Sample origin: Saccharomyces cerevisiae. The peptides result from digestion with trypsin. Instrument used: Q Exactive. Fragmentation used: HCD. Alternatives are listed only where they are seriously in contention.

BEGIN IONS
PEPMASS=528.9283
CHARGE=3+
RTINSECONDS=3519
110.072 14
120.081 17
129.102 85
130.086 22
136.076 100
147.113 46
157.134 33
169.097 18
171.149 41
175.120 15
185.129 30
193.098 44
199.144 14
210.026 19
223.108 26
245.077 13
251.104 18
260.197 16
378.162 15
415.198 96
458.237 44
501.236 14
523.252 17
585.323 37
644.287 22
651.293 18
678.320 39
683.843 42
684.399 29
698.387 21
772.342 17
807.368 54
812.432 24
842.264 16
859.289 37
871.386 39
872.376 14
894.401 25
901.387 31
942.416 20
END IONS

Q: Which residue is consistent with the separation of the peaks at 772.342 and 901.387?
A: The residue matching the gap of 129.045 is glutamate (E), residue mass 129.043.

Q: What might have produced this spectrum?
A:
1. KIDEVVEQC(cam)EAHK - 0.99

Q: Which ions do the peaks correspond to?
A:
- 129.102: y1-18
- 147.113: y1
- 585.323: b5
- 901.387: y7
- 684.399: b6
- 644.287: y5
- 130.086: y1-17
- 651.293: b11(2+)
- 523.252: precursor-17(3+)
- 772.342: y6
- 378.162: y6-17(2+)
- 110.072: immonium H

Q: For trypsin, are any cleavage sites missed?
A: 1 found, after K1.

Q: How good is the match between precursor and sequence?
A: Calculated m/z 528.9277 implies an error of +1.1 ppm.

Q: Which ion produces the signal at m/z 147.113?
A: That peak, m/z 147.113, is y1: the last residue (K), charge 1+.